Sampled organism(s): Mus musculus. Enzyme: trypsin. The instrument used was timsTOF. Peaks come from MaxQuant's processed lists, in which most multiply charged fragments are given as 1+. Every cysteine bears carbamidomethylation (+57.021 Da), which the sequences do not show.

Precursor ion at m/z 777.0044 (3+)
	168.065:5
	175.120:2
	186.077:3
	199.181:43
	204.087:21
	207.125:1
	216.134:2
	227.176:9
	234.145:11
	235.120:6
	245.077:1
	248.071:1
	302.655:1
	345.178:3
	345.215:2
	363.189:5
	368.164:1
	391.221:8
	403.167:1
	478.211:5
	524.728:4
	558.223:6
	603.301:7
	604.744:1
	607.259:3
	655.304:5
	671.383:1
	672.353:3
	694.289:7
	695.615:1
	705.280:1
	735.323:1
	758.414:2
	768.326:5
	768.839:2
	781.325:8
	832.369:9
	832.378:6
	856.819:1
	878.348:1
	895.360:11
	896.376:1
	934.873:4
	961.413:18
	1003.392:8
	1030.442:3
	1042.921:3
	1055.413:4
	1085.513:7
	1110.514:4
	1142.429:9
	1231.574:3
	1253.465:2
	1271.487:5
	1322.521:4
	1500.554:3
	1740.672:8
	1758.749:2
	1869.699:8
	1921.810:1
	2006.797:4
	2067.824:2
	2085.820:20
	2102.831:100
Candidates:
  ILPHRPDNDESCNSSEDESK 0.99
Modifications: only the fixed ones
Calculated monoisotopic mass: 2327.9924 Da
Intensity explained: 66%
Bonds covered: 15 of 19
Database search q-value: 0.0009
Protein match: Autotaxin (Enpp2, Q9R1E6)
Order not shown by the fragments: P6-D7, N8-D9, S19-K20
Assigned peaks:
a2 199.181
internal PH-CO 207.125
y2-H2O 216.134
b2 227.176
y2 234.145
internal PH 235.120
internal DE 245.077
internal SC 248.071
y3-H2O 345.178
y3 363.189
internal PHR 391.221
y4 478.211
internal PHRPD 603.301
y5 607.259
y6 694.289
y7 781.325
y15++ 856.819
y8-NH3 878.348
y8 895.360
y16++ 934.873
y17++ 1003.392
y18-H2O++ 1042.921
y9 1055.413
y10 1142.429
y11-H2O 1253.465
y11 1271.487
y13 1500.554
y18-NH3 2085.820
y18 2102.831